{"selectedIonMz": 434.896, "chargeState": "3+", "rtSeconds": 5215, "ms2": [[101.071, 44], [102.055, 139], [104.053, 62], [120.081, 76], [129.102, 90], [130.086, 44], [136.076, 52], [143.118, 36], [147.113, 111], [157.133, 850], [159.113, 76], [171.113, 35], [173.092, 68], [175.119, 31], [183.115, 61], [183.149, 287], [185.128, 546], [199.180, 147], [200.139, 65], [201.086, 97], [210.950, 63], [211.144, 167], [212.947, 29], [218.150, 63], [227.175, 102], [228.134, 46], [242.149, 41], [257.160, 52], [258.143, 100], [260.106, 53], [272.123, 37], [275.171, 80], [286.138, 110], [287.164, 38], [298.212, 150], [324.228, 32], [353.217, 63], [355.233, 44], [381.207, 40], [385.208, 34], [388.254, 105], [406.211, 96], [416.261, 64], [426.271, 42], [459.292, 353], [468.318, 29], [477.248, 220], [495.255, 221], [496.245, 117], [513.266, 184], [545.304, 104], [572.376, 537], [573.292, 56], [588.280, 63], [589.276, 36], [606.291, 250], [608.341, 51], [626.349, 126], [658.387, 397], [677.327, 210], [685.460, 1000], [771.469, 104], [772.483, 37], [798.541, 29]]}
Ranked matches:
1. QVGLDIAEAMQK (99%)
Mods: none | Share of listed intensity explained: 28% | Backbone bonds with an ion: 8 of 11 | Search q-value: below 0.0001 | Order not shown by the fragments: Q1-V2, G3-D5
Peak assignments:
101.07 a1
102.06 imm. E
104.05 imm. M
129.10 y1-H2O
130.09 y1-NH3
147.11 y1
200.14 a2
228.13 b2
257.16 a3
258.14 y2-NH3
272.12 internal-AEA
275.17 y2
286.14 internal-GLD
385.21 internal-VGLD
406.21 y3
477.25 y4
495.26 b5-H2O
513.27 b5
588.28 y5-H2O
606.29 y5
608.34 b6-H2O
626.35 b6
677.33 y6

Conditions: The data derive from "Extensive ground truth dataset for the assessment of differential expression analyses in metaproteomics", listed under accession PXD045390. Digested with trypsin. Spectra were recorded on Orbitrap Exploris 480 using HCD fragmentation.